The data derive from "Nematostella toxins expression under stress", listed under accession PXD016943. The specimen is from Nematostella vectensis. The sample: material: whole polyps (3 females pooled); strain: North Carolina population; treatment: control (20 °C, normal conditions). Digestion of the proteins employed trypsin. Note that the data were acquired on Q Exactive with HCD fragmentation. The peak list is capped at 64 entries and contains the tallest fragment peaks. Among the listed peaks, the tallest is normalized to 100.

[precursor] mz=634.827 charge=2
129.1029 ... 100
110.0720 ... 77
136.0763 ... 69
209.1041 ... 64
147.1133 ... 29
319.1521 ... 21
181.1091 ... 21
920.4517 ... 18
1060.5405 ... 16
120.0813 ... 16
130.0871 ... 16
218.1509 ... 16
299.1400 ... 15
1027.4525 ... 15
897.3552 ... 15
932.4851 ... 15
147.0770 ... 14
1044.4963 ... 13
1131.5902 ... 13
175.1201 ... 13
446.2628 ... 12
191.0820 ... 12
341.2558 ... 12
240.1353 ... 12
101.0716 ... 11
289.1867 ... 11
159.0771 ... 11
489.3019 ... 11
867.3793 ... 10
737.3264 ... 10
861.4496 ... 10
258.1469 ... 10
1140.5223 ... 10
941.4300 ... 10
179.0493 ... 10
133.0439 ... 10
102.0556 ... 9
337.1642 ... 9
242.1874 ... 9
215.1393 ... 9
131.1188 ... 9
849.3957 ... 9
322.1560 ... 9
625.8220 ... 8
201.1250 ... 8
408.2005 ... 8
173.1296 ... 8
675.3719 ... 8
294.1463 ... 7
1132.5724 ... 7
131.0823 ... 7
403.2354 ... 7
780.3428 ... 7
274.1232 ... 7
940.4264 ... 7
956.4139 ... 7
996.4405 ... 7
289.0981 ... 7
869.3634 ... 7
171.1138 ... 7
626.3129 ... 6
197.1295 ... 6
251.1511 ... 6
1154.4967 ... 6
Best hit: HAQAWADSLAAK - high, 99%
Modifications: none | Explained intensity: 52% | Taxon: Nematostella vectensis | Observed mass: 1267.639 Da | Stretches of unproven order: A6-D7
Fragment ions: y1 = 147.1133, y2 = 218.1509, y3 = 289.1867, y5 = 489.3019, y7 = 675.3719, y8 = 861.4496, y9 = 932.4851, y10 = 1060.5405, y11 = 1131.5902, b2 = 209.1041, b3 = 337.1642, b4 = 408.2005, b7 = 780.3428, b8 = 867.3793, y1-H2O = 129.1029, y1-NH3 = 130.0871, y2-NH3 = 201.1250, b3-H2O = 319.1521, a2 = 181.1091, p-H2O++ = 625.8220, p-NH3++ = 626.3129, immonium Q = 101.0716, immonium H = 110.0720